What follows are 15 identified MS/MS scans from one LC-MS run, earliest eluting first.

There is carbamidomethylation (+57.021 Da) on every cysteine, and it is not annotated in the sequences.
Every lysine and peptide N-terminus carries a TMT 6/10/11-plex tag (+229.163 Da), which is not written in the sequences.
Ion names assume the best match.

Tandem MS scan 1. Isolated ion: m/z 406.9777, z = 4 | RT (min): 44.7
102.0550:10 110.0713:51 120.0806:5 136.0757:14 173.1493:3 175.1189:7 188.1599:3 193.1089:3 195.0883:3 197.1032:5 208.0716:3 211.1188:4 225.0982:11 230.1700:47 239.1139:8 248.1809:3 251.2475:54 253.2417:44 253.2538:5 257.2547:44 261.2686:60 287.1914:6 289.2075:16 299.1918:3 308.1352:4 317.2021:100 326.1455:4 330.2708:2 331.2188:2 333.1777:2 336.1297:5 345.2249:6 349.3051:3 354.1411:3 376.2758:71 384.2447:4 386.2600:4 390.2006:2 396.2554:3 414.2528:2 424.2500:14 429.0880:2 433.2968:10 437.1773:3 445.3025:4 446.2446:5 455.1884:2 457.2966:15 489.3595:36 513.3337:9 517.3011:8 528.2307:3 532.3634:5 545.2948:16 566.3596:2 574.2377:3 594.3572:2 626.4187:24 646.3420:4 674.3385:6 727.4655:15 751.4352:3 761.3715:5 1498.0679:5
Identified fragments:
376.28 → y1
489.36 → y2
626.42 → y3
727.47 → y4
317.20 → b1
414.25 → b2
545.29 → b3
674.34 → b4
761.37 → b5
424.25 → y5-NH3++
646.34 → y9-NH3++
289.21 → a1
386.26 → a2
517.30 → a3
197.10 → internal SH-CO
211.12 → internal HT-CO
225.10 → internal SH
239.11 → internal HT
308.14 → internal SHT-H2O
326.15 → internal SHT
336.13 → internal ESH-H2O
354.14 → internal ESH
455.19 → internal ESHT
102.06 → immonium E
110.07 → immonium H
230.17 → whole tag
Assignment: SPMESHTHIK - 0.99
From protein: Uncharacterized protein (MGAL_10B055307, A0A8B6CAM7)

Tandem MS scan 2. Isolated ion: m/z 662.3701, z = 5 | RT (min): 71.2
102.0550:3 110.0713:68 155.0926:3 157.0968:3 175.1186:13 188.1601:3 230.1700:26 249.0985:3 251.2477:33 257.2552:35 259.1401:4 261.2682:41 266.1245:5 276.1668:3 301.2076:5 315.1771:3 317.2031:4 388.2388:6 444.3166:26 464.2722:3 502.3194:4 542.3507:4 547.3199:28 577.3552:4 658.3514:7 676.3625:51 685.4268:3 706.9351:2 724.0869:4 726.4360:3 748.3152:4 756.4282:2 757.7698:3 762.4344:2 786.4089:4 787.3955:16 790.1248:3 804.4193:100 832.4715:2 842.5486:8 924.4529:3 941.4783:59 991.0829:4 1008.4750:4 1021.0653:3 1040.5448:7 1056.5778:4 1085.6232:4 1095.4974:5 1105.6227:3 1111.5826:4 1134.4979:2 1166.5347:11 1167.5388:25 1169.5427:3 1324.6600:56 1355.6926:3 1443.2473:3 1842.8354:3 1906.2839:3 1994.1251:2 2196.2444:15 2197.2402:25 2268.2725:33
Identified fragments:
175.12 → y1
276.17 → y2
547.32 → y5
676.36 → y6
804.42 → y7
941.48 → y8
1040.54 → y9
1111.58 → y10
301.21 → b1
388.24 → b2
842.55 → b4
991.08 → b14++
2197.24 → b16
2268.27 → b17
259.14 → y2-NH3
658.35 → y6-H2O
786.41 → y7-H2O
787.40 → y7-NH3
924.45 → y8-NH3
266.12 → internal HQ
542.35 → internal SPK
726.44 → internal PSPSK
102.06 → immonium E
110.07 → immonium H
230.17 → whole tag
Assignment: ASPKPSPSKPSASASEAVHQEGTLTR - 0.90
From protein: Spectrin beta chain (MGAL_10B079156, A0A8B6DD73)

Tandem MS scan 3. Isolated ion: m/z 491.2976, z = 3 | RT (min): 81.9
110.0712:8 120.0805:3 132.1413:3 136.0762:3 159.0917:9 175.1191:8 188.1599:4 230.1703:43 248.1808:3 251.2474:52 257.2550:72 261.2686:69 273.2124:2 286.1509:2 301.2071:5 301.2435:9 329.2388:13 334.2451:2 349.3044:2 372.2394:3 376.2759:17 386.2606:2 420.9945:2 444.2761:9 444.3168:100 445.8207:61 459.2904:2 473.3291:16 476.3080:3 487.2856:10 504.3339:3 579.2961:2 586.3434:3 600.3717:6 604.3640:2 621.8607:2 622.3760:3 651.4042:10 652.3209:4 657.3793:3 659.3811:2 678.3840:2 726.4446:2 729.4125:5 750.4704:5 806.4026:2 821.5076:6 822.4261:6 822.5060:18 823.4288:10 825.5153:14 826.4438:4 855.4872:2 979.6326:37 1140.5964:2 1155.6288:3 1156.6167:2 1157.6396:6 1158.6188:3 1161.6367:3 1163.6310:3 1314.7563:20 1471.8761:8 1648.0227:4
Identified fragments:
376.28 → y1
473.33 → y2
372.24 → y4++
586.34 → y7++
301.21 → b1
487.29 → b2
600.37 → b3
729.41 → b4
726.44 → y4-NH3
855.49 → y5-NH3
273.21 → a1
459.29 → a2
1471.88 → parent
159.09 → immonium W
230.17 → whole tag
Assignment: AWLENRPK - 0.90

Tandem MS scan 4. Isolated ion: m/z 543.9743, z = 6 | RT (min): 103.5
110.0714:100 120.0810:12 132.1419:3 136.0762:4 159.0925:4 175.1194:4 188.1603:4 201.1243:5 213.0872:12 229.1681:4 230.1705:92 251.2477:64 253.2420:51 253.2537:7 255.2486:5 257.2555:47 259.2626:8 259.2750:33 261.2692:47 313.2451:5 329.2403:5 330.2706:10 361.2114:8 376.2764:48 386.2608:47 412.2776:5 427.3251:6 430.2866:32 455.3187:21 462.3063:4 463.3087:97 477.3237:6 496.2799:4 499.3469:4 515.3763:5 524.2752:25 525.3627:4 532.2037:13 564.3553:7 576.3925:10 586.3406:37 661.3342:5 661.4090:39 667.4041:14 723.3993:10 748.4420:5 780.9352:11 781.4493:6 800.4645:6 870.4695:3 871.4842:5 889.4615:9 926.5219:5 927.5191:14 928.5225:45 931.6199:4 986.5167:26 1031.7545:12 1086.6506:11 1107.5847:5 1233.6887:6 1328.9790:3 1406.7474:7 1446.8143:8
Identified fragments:
376.28 → y1
463.31 → y2
576.39 → y3
748.44 → y5
1107.58 → y8
781.45 → y10++
361.21 → b1
524.28 → b2
661.33 → b3
1446.81 → b8
780.94 → b9++
496.28 → a2
532.20 → internal PDFGD
871.48 → internal PKPDFG
110.07 → immonium H
120.08 → immonium F
136.08 → immonium Y
230.17 → whole tag
Assignment: MYHKVDTINHPKPDFGDISK - 0.99
From protein: Arginine kinase (MGAL_10B039074, A0A8B6G3L2)

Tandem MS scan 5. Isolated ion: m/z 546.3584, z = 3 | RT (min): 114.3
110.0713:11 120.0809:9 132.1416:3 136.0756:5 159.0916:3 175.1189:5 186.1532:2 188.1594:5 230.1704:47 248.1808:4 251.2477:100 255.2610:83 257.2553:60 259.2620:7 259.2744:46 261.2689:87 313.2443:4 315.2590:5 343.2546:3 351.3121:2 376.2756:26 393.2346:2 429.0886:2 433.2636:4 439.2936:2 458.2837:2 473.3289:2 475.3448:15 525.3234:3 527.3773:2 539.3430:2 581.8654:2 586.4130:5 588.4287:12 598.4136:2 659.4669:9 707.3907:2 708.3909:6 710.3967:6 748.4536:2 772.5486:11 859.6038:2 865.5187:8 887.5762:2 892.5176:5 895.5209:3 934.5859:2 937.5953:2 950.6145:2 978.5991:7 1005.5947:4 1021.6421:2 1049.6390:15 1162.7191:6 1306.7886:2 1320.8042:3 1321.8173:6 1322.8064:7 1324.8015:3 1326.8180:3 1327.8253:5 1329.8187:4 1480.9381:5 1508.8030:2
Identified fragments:
376.28 → y1
475.34 → y2
588.43 → y3
659.47 → y4
772.55 → y5
887.58 → y6
865.52 → b3
433.26 → b3++
978.60 → b4
1049.64 → b5
525.32 → b5++
1162.72 → b6
581.87 → b6++
1021.64 → a5
136.08 → immonium Y
230.17 → whole tag
Assignment: KYDLALVK - 0.98
From protein: Uncharacterized protein (MGAL_10B000522, A0A8B6GVM5)

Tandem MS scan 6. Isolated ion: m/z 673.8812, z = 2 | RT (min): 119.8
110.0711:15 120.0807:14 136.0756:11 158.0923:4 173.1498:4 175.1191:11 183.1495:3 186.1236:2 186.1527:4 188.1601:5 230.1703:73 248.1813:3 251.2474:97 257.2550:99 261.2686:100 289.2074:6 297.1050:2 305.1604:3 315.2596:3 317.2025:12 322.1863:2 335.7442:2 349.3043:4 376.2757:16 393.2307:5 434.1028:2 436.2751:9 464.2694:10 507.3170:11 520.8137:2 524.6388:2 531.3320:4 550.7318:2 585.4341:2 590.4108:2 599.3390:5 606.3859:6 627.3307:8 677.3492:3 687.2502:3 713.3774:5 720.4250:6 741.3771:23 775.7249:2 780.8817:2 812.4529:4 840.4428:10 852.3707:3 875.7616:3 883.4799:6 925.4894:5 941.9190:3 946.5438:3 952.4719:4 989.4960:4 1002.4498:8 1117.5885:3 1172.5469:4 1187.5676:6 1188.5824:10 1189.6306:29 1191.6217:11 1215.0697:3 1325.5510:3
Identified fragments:
376.28 → y1
507.32 → y2
606.39 → y3
720.43 → y4
883.48 → y5
317.20 → b1
464.27 → b2
627.33 → b3
741.38 → b4
840.44 → b5
289.21 → a1
436.28 → a2
599.34 → a3
713.38 → a4
812.45 → a5
120.08 → immonium F
136.08 → immonium Y
230.17 → whole tag
Assignment: SFYNVMK - 0.99
From protein: Amphiphysin (MGAL_10B030409, A0A8B6E4C0)

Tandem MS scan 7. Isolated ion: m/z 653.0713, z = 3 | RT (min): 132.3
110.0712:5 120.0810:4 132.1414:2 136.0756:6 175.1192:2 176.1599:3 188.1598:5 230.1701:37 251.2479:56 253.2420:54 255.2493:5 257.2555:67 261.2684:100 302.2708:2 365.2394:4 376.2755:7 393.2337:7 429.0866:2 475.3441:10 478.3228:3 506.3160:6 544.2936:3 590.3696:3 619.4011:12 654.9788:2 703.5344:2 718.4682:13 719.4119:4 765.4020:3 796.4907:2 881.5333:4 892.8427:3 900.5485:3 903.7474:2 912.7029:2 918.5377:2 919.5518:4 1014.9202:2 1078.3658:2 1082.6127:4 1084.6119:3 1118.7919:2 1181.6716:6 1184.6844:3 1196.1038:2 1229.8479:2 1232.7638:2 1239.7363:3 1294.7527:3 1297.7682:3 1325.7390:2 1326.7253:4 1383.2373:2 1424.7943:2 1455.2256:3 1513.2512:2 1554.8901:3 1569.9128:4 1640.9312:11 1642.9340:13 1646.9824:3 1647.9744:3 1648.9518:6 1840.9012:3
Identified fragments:
376.28 → y1
475.34 → y2
590.37 → y3
719.41 → y4
1239.74 → y6
393.23 → b1
506.32 → b2
619.40 → b3
718.47 → b4
881.53 → b5
365.24 → a1
478.32 → a2
136.08 → immonium Y
230.17 → whole tag
Assignment: YLLVYKEDVK - 0.90
From protein: Amine oxidase (MGAL_10B022250, A0A8B6CEB9)

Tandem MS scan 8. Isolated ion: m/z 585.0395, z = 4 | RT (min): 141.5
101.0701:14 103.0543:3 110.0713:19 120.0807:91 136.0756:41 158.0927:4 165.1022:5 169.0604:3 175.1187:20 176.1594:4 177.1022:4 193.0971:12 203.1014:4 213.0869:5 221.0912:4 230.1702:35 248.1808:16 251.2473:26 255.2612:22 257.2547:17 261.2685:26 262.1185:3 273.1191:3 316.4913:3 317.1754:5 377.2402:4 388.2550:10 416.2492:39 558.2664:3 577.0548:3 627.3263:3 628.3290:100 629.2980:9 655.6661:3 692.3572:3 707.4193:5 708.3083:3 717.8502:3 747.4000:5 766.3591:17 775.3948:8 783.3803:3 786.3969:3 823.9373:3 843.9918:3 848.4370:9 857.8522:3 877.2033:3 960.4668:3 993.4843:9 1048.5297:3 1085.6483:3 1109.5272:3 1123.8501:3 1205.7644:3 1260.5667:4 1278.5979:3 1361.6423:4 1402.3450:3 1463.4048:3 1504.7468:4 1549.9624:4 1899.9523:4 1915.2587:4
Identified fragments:
175.12 → y1
783.38 → y6
717.85 → y12++
416.25 → b1
628.33 → b3
775.39 → b4
960.47 → b6
158.09 → y1-NH3
273.12 → y2-NH3
558.27 → y4-NH3
629.30 → y5-NH3
766.36 → y6-NH3
993.48 → y8-NH3
388.26 → a1
747.40 → a4
193.10 → internal GY-CO
213.09 → internal PD
221.09 → internal GY
262.12 → internal FN
101.07 → immonium Q
110.07 → immonium H
120.08 → immonium F
136.08 → immonium Y
230.17 → whole tag
Assignment: WPDFQGYGFNLHAERDR - 0.90
From protein: Na(+)/H(+) exchange regulatory cofactor NHE-RF1 (MGAL_10B090183, A0A8B6EU84)

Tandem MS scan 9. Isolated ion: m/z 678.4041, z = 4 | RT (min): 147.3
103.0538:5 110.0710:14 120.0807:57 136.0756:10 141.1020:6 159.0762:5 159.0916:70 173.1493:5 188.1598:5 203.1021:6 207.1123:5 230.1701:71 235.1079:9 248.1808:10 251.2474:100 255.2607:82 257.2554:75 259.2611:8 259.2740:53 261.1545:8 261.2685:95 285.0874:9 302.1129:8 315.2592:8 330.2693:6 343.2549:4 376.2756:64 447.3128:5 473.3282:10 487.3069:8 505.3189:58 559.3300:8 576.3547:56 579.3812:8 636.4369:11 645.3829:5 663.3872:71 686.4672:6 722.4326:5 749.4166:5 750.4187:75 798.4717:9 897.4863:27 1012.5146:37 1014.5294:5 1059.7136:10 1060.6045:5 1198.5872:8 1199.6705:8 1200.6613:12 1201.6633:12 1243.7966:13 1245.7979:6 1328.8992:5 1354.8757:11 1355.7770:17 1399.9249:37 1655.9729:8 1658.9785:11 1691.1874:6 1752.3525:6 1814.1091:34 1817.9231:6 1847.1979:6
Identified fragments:
376.28 → y1
505.32 → y2
576.35 → y3
663.39 → y4
750.42 → y5
897.49 → y6
1012.51 → y7
1198.59 → y8
1059.71 → b3
636.44 → b5++
1399.92 → b6
1814.11 → b9
487.31 → y2-H2O
559.33 → y3-NH3
645.38 → y4-H2O
159.08 → internal SA
207.11 → internal FS-CO
235.11 → internal FS
302.11 → internal WD
120.08 → immonium F
159.09 → immonium W
230.17 → whole tag
Assignment: KKDVLQIWDFSSAEK - 0.99

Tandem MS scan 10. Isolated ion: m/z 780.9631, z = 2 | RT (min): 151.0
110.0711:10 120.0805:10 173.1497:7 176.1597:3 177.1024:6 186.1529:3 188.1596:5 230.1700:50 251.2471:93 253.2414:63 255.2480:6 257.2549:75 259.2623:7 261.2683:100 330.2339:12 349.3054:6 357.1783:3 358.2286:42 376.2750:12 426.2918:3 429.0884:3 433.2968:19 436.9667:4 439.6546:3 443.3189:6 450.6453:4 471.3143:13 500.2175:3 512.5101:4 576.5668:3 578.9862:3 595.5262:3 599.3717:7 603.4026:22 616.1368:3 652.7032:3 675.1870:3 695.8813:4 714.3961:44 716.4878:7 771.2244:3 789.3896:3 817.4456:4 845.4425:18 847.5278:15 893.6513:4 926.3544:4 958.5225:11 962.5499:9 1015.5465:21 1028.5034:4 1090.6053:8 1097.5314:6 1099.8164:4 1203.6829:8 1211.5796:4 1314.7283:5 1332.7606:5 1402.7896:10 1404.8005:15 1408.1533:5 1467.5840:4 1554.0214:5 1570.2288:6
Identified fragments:
376.28 → y1
433.30 → y2
603.40 → y4
716.49 → y5
847.53 → y6
962.55 → y7
1090.61 → y8
1203.68 → y9
358.23 → b1
471.31 → b2
599.37 → b3
714.40 → b4
845.44 → b5
958.52 → b6
1015.55 → b7
330.23 → a1
443.32 → a2
817.45 → a5
357.18 → internal IQD
230.17 → whole tag
Assignment: QIQDMLGIGK - 0.99
From protein: Protein transport protein SEC23 (MGAL_10B000911, A0A8B6BZ28)

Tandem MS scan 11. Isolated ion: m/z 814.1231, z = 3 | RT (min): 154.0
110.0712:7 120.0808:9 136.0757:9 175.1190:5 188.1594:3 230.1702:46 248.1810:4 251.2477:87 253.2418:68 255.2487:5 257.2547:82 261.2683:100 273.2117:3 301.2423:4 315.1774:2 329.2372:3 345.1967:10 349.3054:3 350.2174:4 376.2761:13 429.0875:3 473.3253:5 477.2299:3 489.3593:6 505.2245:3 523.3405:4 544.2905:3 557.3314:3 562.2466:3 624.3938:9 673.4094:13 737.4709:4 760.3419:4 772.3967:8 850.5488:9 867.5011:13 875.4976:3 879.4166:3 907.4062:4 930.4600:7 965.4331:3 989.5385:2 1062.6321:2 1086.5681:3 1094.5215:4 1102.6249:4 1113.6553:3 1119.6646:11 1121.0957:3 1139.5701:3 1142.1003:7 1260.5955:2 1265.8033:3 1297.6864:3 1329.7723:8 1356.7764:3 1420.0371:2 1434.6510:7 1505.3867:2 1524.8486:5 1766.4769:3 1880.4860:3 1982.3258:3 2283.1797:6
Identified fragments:
376.28 → y1
523.34 → y2
624.39 → y3
737.47 → y4
850.55 → y5
1062.63 → y7
1119.66 → y8
345.20 → b1
505.22 → b2
562.25 → b3
760.34 → b5
907.41 → b6
1102.62 → y8-NH3
477.23 → a2
879.42 → a6
120.08 → immonium F
230.17 → whole tag
Assignment: DCGPTFGKGPDLLTFK - 0.90
From protein: TLDc domain-containing protein (MGAL_10B090142, A0A8B6D4H3)

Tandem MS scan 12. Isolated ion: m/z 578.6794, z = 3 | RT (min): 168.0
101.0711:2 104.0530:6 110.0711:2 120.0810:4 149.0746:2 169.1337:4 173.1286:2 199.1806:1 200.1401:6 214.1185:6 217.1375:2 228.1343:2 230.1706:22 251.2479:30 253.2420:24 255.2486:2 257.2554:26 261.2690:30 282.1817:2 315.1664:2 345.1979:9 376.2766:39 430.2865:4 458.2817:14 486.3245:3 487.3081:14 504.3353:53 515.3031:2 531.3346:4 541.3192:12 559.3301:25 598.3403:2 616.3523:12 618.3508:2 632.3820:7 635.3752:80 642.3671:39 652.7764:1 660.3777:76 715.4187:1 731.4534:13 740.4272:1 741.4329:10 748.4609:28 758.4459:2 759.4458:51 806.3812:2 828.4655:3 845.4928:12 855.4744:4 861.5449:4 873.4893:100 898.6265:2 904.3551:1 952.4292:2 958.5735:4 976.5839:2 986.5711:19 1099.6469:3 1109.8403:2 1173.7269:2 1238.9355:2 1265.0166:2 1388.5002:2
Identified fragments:
376.28 → y1
504.34 → y2
635.38 → y3
748.46 → y4
861.54 → y5
345.20 → b1
458.28 → b2
559.33 → b3
660.38 → b4
759.45 → b5
873.49 → b6
986.57 → b7
486.32 → y2-H2O
487.31 → y2-NH3
618.35 → y3-NH3
541.32 → b3-H2O
642.37 → b4-H2O
741.43 → b5-H2O
855.47 → b6-H2O
430.29 → a2
531.33 → a3
632.38 → a4
731.45 → a5
845.49 → a6
958.57 → a7
200.14 → internal NL-CO
214.12 → internal VN
228.13 → internal NL
315.17 → internal TVN
101.07 → immonium Q
104.05 → immonium M
230.17 → whole tag
Assignment: DLTTVNLLMQK - 0.99
From protein: Spectrin beta chain (MGAL_10B079156, A0A8B6DFL6)

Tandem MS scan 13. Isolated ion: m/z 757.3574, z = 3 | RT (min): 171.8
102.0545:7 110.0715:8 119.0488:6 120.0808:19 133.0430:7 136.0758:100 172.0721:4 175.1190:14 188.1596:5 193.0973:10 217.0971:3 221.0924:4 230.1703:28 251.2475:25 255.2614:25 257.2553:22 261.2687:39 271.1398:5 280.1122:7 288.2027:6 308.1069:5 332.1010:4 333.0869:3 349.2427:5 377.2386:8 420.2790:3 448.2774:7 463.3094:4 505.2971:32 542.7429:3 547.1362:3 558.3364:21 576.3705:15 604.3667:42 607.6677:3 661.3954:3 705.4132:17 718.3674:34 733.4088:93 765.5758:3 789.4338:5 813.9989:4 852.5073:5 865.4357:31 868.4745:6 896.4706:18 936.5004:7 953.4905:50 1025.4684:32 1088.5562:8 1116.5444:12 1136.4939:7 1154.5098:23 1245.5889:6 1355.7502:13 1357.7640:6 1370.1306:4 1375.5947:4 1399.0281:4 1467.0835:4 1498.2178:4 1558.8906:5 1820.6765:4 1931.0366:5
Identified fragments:
175.12 → y1
288.20 → y2
558.34 → y5
718.37 → y6
865.44 → y7
1025.47 → y8
1154.51 → y9
377.24 → b1
448.28 → b2
505.30 → b3
604.37 → b4
733.41 → b5
896.47 → b6
953.49 → b7
1245.59 → b9
1136.49 → y9-H2O
349.24 → a1
420.28 → a2
576.37 → a4
705.41 → a5
868.47 → a6
172.07 → internal GN
193.10 → internal YG-CO
221.09 → internal YG
271.14 → internal GNV
280.11 → internal CF-CO
308.11 → internal CF
332.10 → internal CGN
102.05 → immonium E
120.08 → immonium F
133.04 → immonium C(cam)
136.08 → immonium Y
230.17 → whole tag
Assignment: FAGVEYGYECFCGNVLR - 0.99

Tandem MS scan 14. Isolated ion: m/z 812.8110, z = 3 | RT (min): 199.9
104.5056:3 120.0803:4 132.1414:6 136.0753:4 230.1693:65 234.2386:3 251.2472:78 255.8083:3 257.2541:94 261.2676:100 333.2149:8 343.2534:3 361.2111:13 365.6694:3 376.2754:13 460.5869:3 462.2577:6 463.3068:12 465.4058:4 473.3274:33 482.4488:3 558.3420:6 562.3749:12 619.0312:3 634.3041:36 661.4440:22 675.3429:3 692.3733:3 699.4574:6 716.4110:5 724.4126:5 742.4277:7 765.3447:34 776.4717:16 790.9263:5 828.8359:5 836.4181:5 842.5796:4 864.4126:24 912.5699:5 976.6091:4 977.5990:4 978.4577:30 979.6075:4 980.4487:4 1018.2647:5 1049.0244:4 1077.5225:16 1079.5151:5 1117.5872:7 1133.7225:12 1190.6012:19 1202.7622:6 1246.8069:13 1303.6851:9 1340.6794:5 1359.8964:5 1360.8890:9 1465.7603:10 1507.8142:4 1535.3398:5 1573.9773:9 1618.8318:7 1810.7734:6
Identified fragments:
376.28 → y1
463.31 → y2
562.37 → y3
661.44 → y4
776.47 → y5
1133.72 → y6
1246.81 → y7
1359.90 → y8
361.21 → b1
462.26 → b2
634.30 → b4
765.34 → b5
864.41 → b6
978.46 → b7
1077.52 → b8
1190.60 → b9
1303.69 → b10
333.21 → a1
836.42 → a6
699.46 → internal ILKD
230.17 → whole tag
Assignment: MTGDMVNVILKDVVSK - 0.99
From protein: Peptidase M24 domain-containing protein (MGAL_10B088931, A0A8B6DFV3)

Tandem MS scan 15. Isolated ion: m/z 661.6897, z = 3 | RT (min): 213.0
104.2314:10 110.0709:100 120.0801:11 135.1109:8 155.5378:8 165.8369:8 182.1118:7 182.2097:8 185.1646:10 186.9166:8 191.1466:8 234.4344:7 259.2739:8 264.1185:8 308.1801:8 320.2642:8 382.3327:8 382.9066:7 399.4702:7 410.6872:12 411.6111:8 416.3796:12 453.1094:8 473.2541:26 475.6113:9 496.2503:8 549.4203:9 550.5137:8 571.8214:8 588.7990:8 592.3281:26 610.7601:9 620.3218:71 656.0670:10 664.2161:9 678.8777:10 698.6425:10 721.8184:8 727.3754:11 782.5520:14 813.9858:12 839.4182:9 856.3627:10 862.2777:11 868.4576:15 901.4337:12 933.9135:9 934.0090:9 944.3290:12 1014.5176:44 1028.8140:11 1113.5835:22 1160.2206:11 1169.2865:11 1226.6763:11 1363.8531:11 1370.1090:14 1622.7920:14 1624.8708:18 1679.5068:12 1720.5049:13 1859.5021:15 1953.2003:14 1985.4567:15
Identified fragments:
496.25 → y4
901.43 → y7
1014.52 → y8
1113.58 → y9
1226.68 → y10
473.25 → b3
620.32 → b4
592.33 → a4
110.07 → immonium H
120.08 → immonium F
Assignment: GDAFHLVLEYIYTGR - 0.99
From protein: BTB domain-containing protein (MGAL_10B057988, A0A8B6GV78)

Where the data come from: The sample originates from Mytilus galloprovincialis. Sample details: run type: fraction series; material: gills; mixed conditions: control, solvent control (acetone) and TDCPP 10 µg/L at 7 and 28 days; extract: high pH reversed-phase peptide fraction; fraction: fraction 7. Proteins were digested with trypsin. Measured on LTQ Orbitrap Elite.